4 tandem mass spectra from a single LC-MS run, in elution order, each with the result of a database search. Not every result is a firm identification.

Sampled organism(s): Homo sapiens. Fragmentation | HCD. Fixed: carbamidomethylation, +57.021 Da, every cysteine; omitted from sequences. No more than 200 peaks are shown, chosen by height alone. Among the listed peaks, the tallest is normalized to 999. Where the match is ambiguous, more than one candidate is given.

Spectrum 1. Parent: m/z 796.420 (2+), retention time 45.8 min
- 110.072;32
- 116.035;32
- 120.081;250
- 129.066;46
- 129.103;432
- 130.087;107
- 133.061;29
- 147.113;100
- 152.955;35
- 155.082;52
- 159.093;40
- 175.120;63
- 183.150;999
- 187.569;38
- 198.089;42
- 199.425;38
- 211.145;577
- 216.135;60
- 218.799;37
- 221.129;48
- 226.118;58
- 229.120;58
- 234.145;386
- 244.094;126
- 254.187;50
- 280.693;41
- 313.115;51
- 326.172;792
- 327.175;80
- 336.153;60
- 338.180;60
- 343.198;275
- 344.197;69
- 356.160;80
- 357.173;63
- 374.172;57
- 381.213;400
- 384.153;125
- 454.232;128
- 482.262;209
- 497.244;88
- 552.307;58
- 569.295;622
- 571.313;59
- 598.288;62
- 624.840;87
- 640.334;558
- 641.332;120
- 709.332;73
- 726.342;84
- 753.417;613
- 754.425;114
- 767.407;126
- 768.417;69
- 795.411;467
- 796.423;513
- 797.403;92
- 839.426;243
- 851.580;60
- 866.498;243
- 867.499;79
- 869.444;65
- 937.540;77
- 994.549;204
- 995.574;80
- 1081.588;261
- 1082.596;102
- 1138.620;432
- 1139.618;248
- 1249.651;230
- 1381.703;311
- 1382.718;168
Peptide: PLDQGSGAILASTFSK [confident]
Chemical formula: C70H114N18O24
Share of listed intensity explained: 79%
Backbone bonds with an ion: 14 of 15
Stretches of unproven order: P1-L2
Labelled peaks:
| m/z | ion |
|---|---|
| 120.08 | Imm-F |
| 129.07 | internal GA |
| 129.10 | y1-H2O |
| 130.09 | y1-NH3 |
| 147.11 | y1 |
| 183.15 | a2 |
| 211.15 | b2 |
| 216.14 | y2-H2O |
| 229.12 | internal LD |
| 234.15 | y2 |
| 244.09 | internal DQ |
| 326.17 | b3 |
| 327.18 | b3 isotope |
| 381.21 | y3 |
| 454.23 | b4 |
| 482.26 | y4 |
| 569.30 | y5 |
| 598.29 | b6 |
| 624.84 | y13-H2O++ |
| 640.33 | y6 |
| 641.33 | y6 isotope |
| 726.34 | b8 |
| 753.42 | y7 |
| 754.43 | y7 isotope |
| 796.42 | precursor++ |
| 839.43 | b9 |
| 866.50 | y8 |
| 867.50 | y8 isotope |
| 937.54 | y9 |
| 994.55 | y10 |
| 1081.59 | y11 |
| 1082.60 | y11 isotope |
| 1138.62 | y12 |
| 1139.62 | y12 isotope |
| 1249.65 | y13-NH3 |
| 1381.70 | y14 |
| 1382.72 | y14 isotope |

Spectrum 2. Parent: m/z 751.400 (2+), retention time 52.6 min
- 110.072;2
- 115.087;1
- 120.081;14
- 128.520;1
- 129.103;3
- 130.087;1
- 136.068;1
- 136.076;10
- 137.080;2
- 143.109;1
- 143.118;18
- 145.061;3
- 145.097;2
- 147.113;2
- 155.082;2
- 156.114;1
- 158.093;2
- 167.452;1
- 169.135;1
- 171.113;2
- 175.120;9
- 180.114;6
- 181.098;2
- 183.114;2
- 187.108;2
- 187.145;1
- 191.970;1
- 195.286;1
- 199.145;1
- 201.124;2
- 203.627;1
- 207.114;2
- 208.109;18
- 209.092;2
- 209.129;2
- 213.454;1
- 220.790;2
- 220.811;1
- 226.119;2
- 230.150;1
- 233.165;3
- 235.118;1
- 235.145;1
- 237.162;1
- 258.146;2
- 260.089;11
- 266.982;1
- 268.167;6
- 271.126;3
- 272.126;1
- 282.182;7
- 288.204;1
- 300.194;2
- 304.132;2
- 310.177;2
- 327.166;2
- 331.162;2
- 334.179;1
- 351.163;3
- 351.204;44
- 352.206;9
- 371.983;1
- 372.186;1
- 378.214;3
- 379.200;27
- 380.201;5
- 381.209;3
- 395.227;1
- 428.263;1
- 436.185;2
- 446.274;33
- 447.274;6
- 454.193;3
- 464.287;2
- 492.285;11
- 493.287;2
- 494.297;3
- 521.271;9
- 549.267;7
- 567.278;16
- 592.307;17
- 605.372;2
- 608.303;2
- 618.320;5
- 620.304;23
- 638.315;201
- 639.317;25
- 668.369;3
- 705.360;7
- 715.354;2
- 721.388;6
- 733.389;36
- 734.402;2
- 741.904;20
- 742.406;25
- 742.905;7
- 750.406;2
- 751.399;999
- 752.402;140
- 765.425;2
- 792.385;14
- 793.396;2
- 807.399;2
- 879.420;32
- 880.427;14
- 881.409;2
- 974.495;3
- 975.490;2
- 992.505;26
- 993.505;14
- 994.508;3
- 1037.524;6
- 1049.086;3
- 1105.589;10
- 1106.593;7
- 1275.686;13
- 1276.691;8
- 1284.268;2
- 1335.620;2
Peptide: QPGLLLSSSGDGTLR at M+1 [leaning]; else Q(deam)PGLLLSSSGDGTLR [doubtful]
Labelled peaks for the first candidate:
| m/z | ion |
|---|---|
| 158.09 | y1-NH3 |
| 175.12 | y1 |
| 208.11 | b2-H2O |
| 209.09 | b2-NH3 |
| 226.12 | b2 |
| 260.09 | internal SGD |
| 268.17 | internal PGL |
| 288.20 | y2 |
| 378.21 | b4-H2O |
| 379.20 | b4-NH3 |
| 380.20 | b4-NH3 isotope |
| 428.26 | y4-H2O |
| 446.27 | y4 |
| 447.27 | y4 isotope |
| 492.29 | b5-NH3 |
| 493.29 | b5-NH3 isotope |
| 605.37 | b6-NH3 |
| 618.32 | y6 |
| 705.36 | y7 |
| 741.90 | precursor-H2O++ |
| 742.41 | precursor-H2O++ isotope |
| 742.91 | precursor-H2O++ 2nd isotope |
| 792.39 | y8 |
| 879.42 | y9 |
| 880.43 | y9 isotope |
| 974.50 | y10-H2O |
| 975.49 | y10-H2O isotope |
| 992.51 | y10 |
| 993.51 | y10 isotope |
| 994.51 | y10 2nd isotope |
| 1037.52 | b11-H2O |
| 1105.59 | y11 |
| 1106.59 | y11 isotope |
| 1275.69 | y13 |
| 1276.69 | y13 isotope |

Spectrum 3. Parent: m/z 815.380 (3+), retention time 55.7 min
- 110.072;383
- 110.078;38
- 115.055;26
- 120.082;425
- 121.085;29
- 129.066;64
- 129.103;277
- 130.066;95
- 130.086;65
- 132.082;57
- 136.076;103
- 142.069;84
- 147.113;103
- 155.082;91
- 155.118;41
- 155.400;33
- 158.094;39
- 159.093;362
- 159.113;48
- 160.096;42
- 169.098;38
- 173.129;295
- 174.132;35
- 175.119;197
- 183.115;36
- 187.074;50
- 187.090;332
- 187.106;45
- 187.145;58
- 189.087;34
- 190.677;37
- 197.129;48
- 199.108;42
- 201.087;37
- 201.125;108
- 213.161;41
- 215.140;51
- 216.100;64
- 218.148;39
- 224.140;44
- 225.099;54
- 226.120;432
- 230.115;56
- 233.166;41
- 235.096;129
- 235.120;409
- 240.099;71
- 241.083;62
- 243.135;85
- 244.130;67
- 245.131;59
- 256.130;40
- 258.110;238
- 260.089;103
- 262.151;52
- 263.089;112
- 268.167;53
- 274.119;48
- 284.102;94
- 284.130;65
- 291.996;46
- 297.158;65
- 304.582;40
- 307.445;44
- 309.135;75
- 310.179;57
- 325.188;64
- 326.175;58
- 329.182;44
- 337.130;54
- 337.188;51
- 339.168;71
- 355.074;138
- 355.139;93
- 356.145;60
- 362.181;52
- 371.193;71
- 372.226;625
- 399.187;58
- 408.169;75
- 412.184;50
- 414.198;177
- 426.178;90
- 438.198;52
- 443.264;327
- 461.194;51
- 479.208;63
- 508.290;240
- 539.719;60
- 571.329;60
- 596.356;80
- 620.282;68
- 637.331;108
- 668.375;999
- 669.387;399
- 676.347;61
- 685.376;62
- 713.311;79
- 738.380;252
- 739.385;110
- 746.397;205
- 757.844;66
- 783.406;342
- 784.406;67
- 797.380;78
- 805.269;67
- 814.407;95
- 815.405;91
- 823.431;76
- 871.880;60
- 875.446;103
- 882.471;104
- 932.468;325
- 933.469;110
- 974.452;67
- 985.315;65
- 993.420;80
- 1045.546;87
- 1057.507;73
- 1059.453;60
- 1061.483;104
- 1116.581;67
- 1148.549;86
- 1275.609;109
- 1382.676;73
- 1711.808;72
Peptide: (ac)-WAAAPHSIESFCLGHTEFVSR [fairly confident]
Chemical formula: C110H158N30O32S
Share of listed intensity explained: 20%
Backbone bonds with an ion: 8 of 20
Stretches of unproven order: W1-C12, F18-V19
Labelled peaks:
| m/z | ion |
|---|---|
| 110.07 | Imm-H |
| 120.08 | Imm-F |
| 121.09 | Imm-F isotope |
| 158.09 | y1-NH3 |
| 159.09 | Imm-W |
| 160.10 | Imm-W isotope |
| 175.12 | y1 |
| 262.15 | y2 |
| 508.29 | y4 |
| 637.33 | y5 |
| 738.38 | y6 |
| 739.39 | y6 isotope |
| 875.45 | y7 |
| 932.47 | y8 |
| 933.47 | y8 isotope |
| 1045.55 | y9 |

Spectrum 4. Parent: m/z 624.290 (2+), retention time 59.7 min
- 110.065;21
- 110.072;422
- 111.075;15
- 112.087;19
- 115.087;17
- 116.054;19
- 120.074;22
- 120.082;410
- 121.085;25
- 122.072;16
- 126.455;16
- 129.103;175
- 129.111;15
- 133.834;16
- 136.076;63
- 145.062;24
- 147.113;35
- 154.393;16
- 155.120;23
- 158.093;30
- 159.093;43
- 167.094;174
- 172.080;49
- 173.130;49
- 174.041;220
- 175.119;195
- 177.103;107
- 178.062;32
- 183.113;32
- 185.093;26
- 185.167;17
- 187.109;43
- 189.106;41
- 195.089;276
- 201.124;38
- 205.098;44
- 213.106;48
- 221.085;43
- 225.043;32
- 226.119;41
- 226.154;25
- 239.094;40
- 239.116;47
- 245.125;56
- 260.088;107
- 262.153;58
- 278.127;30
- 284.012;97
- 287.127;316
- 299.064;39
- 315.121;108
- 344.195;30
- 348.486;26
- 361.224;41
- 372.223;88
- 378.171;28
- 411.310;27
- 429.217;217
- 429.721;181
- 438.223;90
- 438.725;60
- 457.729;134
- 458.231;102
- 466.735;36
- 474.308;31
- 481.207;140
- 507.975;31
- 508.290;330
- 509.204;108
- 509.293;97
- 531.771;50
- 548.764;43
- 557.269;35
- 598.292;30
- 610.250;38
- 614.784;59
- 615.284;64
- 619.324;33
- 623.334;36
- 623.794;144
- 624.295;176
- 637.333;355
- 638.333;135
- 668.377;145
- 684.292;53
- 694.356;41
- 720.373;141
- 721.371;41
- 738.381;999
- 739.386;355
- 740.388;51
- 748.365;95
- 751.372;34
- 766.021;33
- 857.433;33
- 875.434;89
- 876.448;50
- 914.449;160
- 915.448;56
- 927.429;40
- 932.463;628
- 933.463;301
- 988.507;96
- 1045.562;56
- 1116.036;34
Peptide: (ac)-CLGHTEFVSR [fairly confident]
Chemical formula: C53H82N16O17S
Share of listed intensity explained: 64%
Backbone bonds with an ion: 8 of 9
Stretches of unproven order: C1-L2
Labelled peaks:
| m/z | ion |
|---|---|
| 110.07 | Imm-H |
| 111.08 | Imm-H isotope |
| 112.09 | Imm-R-NH3 |
| 120.08 | Imm-F |
| 121.09 | Imm-F isotope |
| 158.09 | y1-NH3 |
| 167.09 | internal GH-CO |
| 175.12 | y1 |
| 187.11 | internal VS |
| 195.09 | internal GH |
| 239.12 | internal HT |
| 245.13 | y2-NH3 |
| 262.15 | y2 |
| 344.20 | y3-NH3 |
| 361.22 | y3 |
| 429.22 | y7-H2O++ |
| 429.72 | y7-H2O++ isotope |
| 438.22 | y7++ |
| 438.73 | y7++ isotope |
| 457.73 | y8-H2O++ |
| 458.23 | y8-H2O++ isotope |
| 466.74 | y8++ |
| 508.29 | y4 |
| 509.29 | y4 isotope |
| 619.32 | y5-H2O |
| 624.30 | precursor++ |
| 637.33 | y5 |
| 638.33 | y5 isotope |
| 720.37 | y6-H2O |
| 721.37 | y6-H2O isotope |
| 738.38 | y6 |
| 739.39 | y6 isotope |
| 740.39 | y6 2nd isotope |
| 857.43 | y7-H2O |
| 875.43 | y7 |
| 914.45 | y8-H2O |
| 915.45 | y8-H2O isotope |
| 932.46 | y8 |
| 933.46 | y8 isotope |